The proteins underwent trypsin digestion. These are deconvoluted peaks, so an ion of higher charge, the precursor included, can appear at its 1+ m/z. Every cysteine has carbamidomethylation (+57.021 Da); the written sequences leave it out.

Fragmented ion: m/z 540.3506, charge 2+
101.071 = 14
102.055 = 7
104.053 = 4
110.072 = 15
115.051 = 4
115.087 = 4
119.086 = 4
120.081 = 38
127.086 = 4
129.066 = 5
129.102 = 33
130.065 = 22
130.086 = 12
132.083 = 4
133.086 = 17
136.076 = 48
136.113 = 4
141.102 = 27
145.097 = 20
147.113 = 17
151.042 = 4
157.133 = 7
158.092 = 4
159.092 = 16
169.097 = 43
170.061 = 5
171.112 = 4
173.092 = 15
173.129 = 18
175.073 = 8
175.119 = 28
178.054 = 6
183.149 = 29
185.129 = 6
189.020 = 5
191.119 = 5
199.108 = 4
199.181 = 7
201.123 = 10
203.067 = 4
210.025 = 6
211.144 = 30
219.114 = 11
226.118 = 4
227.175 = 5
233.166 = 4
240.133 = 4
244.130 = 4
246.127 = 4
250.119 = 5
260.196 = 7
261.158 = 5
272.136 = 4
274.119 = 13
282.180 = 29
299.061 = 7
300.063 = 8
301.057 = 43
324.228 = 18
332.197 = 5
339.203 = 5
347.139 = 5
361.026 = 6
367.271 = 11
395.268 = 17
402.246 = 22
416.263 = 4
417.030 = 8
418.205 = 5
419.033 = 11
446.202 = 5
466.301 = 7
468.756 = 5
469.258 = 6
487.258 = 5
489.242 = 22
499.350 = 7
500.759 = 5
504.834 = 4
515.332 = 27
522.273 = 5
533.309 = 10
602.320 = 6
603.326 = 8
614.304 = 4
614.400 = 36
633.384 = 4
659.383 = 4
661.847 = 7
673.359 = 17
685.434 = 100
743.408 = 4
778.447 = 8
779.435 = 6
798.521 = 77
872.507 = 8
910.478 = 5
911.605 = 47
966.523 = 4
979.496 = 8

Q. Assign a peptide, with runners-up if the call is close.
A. APLLAVLGVAR [99%]

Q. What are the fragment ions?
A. 175.12 y1; 402.25 y4; 515.33 y5; 614.40 y6; 685.43 y7; 798.52 y8; 911.61 y9; 504.83 y10(2+); 169.10 b2; 282.18 b3; 395.27 b4; 466.30 b5; 158.09 y1-NH3; 141.10 a2; 367.27 a4; 324.23 PLL internal